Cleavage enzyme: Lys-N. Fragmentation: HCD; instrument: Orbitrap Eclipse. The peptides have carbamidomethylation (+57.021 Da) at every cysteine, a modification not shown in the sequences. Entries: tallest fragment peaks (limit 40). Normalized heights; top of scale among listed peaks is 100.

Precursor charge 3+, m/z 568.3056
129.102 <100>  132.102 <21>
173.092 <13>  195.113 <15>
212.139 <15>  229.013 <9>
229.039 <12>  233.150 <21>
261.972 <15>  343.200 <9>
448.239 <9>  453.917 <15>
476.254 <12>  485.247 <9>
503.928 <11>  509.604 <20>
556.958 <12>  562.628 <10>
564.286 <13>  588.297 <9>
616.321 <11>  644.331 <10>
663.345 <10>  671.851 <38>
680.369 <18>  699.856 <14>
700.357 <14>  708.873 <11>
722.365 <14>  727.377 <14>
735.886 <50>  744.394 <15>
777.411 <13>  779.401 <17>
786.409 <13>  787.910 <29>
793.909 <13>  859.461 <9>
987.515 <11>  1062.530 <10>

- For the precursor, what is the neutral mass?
  1701.895 Da, obtained as 3 × (m/z − 1.00728).

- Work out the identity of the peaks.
  132.102 → y(1)
233.150 → y(2)
859.461 → y(7)
987.515 → y(8)
708.873 → y(12)++
744.394 → y(13)++
787.910 → y(14)++
588.297 → b(6)
671.851 → b(12)++
735.886 → b(13)++
786.409 → b(14)++
343.200 → y(3)-H2O
700.357 → y(12)-NH3++
779.401 → y(14)-NH3++
663.345 → b(12)-NH3++
727.377 → b(13)-NH3++
777.411 → b(14)-H2O++
562.628 → prec-NH3+++

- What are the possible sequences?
  KSAVSDKQDRLNQTL (confidence 0.99)

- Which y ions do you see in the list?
  y1, y2, y7, y8, y12, y13 and y14.